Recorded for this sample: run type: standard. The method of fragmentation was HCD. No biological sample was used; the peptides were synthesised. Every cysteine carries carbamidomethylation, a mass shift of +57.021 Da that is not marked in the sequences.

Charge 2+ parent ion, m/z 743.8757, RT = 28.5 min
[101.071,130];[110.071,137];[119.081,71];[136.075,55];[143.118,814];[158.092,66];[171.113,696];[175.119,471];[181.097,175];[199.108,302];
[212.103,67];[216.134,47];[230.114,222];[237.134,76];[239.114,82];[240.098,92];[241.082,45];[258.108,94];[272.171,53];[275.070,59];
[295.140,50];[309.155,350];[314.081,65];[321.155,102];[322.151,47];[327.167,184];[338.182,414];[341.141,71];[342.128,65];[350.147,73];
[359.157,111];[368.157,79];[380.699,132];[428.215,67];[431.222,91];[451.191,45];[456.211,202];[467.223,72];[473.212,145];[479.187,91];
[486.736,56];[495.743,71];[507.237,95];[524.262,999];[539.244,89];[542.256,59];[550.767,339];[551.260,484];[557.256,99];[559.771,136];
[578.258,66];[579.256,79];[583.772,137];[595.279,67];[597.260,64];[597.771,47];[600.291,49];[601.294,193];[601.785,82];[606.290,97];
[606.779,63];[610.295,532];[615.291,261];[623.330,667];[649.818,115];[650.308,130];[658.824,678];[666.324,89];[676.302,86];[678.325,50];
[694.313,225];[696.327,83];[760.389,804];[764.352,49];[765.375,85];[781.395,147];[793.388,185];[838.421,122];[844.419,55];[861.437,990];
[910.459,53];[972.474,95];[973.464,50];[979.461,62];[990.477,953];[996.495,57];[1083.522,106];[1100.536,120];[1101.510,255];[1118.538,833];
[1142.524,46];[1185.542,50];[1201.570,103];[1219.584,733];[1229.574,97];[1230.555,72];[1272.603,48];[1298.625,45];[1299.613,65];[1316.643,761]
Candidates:
  AVPTQETHVWYR, 0.99
Calculated monoisotopic mass: 1485.7365 Da | Intensity explained: 81% | Observed mass: 1485.737 Da | Stretches of unproven order: A1-V2
Fragment ions: 175.119 is y1; 338.182 is y2; 524.262 is y3; 623.330 is y4; 760.389 is y5; 861.437 is y6; 431.222 is y6 2+; 990.477 is y7; 495.743 is y7 2+; 1118.538 is y8; 559.771 is y8 2+; 1219.584 is y9; 610.295 is y9 2+; 1316.643 is y10; 658.824 is y10 2+; 171.113 is b2; 158.092 is y1-NH3; 321.155 is y2-NH3; 507.237 is y3-NH3; 972.474 is y7-H2O; 486.736 is y7-H2O 2+; 1100.536 is y8-H2O; 1101.510 is y8-NH3; 550.767 is y8-H2O 2+; 551.260 is y8-NH3 2+; 1201.570 is y9-H2O; 601.294 is y9-H2O 2+; 601.785 is y9-NH3 2+; 1298.625 is y10-H2O; 1299.613 is y10-NH3; 649.818 is y10-H2O 2+; 650.308 is y10-NH3 2+; 143.118 is a2; 181.097 is int. PT-H2O; 199.108 is int. PT; 212.103 is int. TQ-H2O; 230.114 is int. TQ; 237.134 is int. HV; 239.114 is int. TH; 240.098 is int. QE-H2O; 258.108 is int. QE; 309.155 is int. PTQ-H2O; 327.167 is int. PTQ; 350.147 is int. WY; 359.157 is int. TQE; 368.157 is int. ETH; 456.211 is int. PTQE; 467.223 is int. ETHV; 557.256 is int. PTQET; 694.313 is int. PTQETH; 101.071 is imm Q; 110.071 is imm H; 136.075 is imm Y